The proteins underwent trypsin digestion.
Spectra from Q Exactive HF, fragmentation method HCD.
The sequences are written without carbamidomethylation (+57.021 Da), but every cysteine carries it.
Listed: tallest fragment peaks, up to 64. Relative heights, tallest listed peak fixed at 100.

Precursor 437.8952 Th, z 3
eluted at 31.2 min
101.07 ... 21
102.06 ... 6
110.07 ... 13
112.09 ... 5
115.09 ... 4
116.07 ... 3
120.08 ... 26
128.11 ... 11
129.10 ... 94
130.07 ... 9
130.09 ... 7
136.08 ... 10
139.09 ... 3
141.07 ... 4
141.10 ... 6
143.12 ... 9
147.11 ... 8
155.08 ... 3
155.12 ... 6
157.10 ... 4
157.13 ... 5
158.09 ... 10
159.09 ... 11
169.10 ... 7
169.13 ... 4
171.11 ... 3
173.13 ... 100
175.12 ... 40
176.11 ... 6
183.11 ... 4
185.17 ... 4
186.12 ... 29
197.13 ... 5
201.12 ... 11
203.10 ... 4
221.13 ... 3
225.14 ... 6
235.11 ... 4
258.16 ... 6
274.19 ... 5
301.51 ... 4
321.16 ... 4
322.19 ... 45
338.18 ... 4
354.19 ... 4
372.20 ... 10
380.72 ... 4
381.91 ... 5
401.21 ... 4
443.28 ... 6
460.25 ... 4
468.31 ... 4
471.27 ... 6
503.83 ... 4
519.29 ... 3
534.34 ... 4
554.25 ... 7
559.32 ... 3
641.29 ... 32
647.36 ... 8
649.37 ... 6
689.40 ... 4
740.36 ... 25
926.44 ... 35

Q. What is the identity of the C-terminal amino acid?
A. R, that is, arginine.

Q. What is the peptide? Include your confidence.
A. TVGKWVSDTYR (firm, 99%)

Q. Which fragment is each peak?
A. 175.12 y1; 338.18 y2; 554.25 y4; 641.29 y5; 740.36 y6; 926.44 y7; 201.12 b2; 158.09 y1-NH3; 321.16 y2-NH3; 183.11 b2-H2O; 173.13 a2; 372.20 internal-GKW; 471.27 internal-VGKW; 112.09 imm R-NH3; 136.08 imm Y; 159.09 imm W